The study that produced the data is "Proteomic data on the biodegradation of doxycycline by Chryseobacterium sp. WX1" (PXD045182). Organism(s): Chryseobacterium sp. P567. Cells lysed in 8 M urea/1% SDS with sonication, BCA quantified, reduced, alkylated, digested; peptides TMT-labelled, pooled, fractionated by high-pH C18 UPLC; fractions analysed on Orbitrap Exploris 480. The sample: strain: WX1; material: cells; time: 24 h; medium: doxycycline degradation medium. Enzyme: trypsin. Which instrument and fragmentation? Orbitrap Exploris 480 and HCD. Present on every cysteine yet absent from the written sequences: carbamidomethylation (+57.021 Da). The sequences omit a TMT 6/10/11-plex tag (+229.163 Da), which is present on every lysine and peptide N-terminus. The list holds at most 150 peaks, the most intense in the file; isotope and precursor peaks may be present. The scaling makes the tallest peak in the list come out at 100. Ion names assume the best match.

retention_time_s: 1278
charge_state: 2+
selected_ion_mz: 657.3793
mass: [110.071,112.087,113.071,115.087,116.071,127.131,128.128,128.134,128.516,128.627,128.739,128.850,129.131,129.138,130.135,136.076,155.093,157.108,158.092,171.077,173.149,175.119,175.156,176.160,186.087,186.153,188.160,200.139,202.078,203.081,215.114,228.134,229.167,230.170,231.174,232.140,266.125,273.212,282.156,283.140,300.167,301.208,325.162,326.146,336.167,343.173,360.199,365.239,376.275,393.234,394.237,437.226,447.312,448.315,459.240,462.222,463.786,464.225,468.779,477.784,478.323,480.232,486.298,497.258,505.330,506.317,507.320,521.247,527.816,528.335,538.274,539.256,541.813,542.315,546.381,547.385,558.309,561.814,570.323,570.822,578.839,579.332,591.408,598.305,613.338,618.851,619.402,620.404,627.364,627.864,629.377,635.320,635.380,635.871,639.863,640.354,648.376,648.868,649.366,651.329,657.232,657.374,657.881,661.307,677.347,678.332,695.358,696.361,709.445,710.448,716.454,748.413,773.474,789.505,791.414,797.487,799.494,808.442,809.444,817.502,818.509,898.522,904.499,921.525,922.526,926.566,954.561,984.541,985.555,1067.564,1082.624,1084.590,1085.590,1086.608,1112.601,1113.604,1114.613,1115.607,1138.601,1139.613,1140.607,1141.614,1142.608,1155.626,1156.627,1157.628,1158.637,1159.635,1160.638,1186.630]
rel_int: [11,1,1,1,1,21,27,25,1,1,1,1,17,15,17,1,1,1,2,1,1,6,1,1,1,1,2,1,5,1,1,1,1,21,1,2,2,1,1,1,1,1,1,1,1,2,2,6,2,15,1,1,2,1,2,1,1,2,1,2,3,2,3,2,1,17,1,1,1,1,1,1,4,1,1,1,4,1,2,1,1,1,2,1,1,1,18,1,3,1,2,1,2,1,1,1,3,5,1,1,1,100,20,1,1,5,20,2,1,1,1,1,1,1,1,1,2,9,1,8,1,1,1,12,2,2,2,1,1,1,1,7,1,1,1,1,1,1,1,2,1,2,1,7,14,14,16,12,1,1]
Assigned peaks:
* 110.071 = imm. H
* 112.087 = imm. R-NH3
* 127.131 = reporter
* 128.128 = reporter
* 128.134 = reporter
* 129.131 = reporter
* 129.138 = reporter
* 130.135 = reporter
* 136.076 = imm. Y
* 157.108 = y1-H2O+
* 158.092 = y1-NH3+
* 175.119 = y1+
* 186.087 = int(QG)
* 215.114 = y2-NH3+
* 230.170 = intact tag
* 231.174 = intact tag isotope
* 232.140 = y2+
* 266.125 = int(HQ)
* 336.167 = int(PTH)
* 343.173 = y3-NH3+
* 360.199 = y3+
* 365.239 = a1+
* 393.234 = b1+
* 394.237 = b1+ isotope
* 464.225 = int(PTHQ)
* 468.779 = b6-H2O++
* 477.784 = b6++
* 478.323 = a2+
* 480.232 = y4-NH3+
* 497.258 = y4+
* 506.317 = b2+
* 507.320 = b2+ isotope
* 521.247 = int(PTHQG)
* 541.813 = b7++
* 542.315 = b7++ isotope
* 561.814 = b8-NH3++
* 570.323 = b8++
* 570.822 = b8++ isotope
* 591.408 = a3+
* 598.305 = y5+
* 619.402 = b3+
* 620.404 = b3+ isotope
* 648.376 = prec-H2O++
* 648.868 = prec-NH3++
* 649.366 = prec-NH3++ isotope
* 677.347 = y6-H2O+
* 678.332 = y6-NH3+
* 695.358 = y6+
* 696.361 = y6+ isotope
* 716.454 = b4+
* 789.505 = a5+
* 791.414 = y7-NH3+
* 799.494 = b5-H2O+
* 808.442 = y7+
* 809.444 = y7+ isotope
* 817.502 = b5+
* 818.509 = b5+ isotope
* 904.499 = y8-NH3+
* 921.525 = y8+
* 922.526 = y8+ isotope
* 926.566 = a6+
* 954.561 = b6+
* 1082.624 = b7+
Best match: YLLPTHQGR (confidence 99%)
Calculated mass: 1312.7455 Da; Backbone bonds with an ion: 8 of 8; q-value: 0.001; Neutral mass: 1312.744 Da